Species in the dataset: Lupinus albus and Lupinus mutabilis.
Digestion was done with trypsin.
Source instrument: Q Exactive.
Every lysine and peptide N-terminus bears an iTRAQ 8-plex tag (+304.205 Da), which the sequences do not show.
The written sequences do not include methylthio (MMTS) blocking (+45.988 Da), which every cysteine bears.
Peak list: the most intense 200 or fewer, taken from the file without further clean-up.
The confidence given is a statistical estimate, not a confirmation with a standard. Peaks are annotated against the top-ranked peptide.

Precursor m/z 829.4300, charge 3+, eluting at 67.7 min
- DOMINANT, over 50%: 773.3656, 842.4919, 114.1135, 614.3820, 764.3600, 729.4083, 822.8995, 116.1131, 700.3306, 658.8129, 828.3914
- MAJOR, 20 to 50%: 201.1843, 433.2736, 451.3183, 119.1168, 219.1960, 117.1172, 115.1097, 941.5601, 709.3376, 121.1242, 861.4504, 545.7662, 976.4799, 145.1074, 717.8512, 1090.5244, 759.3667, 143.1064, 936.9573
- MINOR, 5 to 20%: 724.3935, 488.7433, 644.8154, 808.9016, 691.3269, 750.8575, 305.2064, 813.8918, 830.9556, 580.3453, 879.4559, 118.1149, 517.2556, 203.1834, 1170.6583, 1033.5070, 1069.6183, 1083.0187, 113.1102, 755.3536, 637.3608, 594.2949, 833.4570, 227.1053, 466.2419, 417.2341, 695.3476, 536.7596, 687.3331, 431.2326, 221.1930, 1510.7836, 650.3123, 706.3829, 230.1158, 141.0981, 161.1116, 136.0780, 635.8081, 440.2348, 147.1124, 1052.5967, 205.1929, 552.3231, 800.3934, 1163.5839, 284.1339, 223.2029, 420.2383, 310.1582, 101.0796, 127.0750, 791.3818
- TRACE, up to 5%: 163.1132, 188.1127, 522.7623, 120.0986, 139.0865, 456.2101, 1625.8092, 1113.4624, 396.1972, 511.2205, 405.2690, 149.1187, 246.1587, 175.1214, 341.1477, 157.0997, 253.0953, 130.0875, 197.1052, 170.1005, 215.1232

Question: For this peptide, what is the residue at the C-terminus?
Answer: K, that is, lysine.

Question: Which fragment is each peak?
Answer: 773.37 is b12^2+ | 842.49 is y4 | 114.11 is reporter ion | 614.38 is y2 | 764.36 is b12-18^2+ | 729.41 is y3 | 822.90 is b13^2+ | 116.11 is reporter ion | 700.33 is b11-18^2+ | 658.81 is b10^2+ | 433.27 is b1 | 451.32 is y1 | 119.12 is reporter ion | 117.12 is reporter ion | 115.11 is reporter ion | 941.56 is y5 | 709.34 is b11^2+ | 861.45 is b5 | 545.77 is b8^2+ | 976.48 is b6 | 1090.52 is b8 | 936.96 is b15^2+ | 724.39 is b4 | 488.74 is b6^2+ | 813.89 is b13-18^2+ | 580.35 is b2 | 118.11 is reporter ion | 517.26 is b7^2+ | 1170.66 is y7 | 1033.51 is b7 | 1069.62 is y6 | 113.11 is reporter ion | 637.36 is b3 | 594.29 is b9^2+ | 833.46 is a5 | 536.76 is b8-18^2+ | 431.23 is b5^2+ | 706.38 is b4-18 | 230.12 is internal-TQ | 136.08 is Y immonium | 1052.60 is y6-17 | 456.21 is internal-PETQ | 341.15 is internal-GGPE | 253.10 is internal-HN(+0.98)

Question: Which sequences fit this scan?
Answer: QFGSHN(+0.98)GGPETQVIDYK (very strong)